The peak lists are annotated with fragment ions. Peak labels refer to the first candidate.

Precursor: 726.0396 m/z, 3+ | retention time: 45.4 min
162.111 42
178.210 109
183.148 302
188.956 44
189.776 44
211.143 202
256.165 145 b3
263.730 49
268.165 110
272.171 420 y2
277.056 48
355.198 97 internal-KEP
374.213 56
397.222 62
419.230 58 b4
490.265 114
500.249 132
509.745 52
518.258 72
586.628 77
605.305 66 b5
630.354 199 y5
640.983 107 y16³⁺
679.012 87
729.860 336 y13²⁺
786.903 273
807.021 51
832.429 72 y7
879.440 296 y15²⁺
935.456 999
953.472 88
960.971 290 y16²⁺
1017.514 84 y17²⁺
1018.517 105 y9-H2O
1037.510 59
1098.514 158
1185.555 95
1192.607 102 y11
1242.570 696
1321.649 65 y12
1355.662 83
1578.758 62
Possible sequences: {"AAIYWIHEGVGFAMTKEPR": "99%"}
Formula: C101H150N26O26S
Calculated mass: 2175.0935 Da
Explained intensity: 37%
Cleavages seen: 10 of 18
Stretches of unproven order: G9-F12, A13-M14, T15-E17, P18-R19

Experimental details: Species sampled: Mycolicibacterium smegmatis. Proteins were subjected to digestion with trypsin. The measurements used Orbitrap Fusion Lumos as the mass spectrometer and HCD for fragmentation.